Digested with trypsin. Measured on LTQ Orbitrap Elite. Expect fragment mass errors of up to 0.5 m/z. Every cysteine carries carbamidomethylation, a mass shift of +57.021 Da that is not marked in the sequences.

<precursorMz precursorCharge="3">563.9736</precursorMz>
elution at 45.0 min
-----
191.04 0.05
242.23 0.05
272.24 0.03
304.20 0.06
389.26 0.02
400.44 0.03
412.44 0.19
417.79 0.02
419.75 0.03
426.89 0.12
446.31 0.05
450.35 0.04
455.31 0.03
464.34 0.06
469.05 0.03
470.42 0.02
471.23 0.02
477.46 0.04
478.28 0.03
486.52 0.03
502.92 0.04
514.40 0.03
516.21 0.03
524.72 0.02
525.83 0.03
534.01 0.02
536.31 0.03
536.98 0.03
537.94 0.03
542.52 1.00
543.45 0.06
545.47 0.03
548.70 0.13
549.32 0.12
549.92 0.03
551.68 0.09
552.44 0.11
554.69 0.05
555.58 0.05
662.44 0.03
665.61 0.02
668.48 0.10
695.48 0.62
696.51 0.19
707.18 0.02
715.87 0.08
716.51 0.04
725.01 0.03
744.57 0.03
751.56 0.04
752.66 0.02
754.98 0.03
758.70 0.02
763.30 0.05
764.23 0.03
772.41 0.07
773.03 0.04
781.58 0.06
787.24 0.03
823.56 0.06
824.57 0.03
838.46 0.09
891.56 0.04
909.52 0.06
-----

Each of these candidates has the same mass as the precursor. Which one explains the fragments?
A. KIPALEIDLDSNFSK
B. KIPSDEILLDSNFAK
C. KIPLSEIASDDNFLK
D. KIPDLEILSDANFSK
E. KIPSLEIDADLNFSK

C, namely KIPLSEIASDDNFLK.

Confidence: 0.99
Peak assignments: 426.89 -> b8^2; 668.48 -> b6; 838.46 -> y7; 909.52 -> y8; 725.01 -> y13^2; 419.75 -> y7^2; 455.31 -> y8^2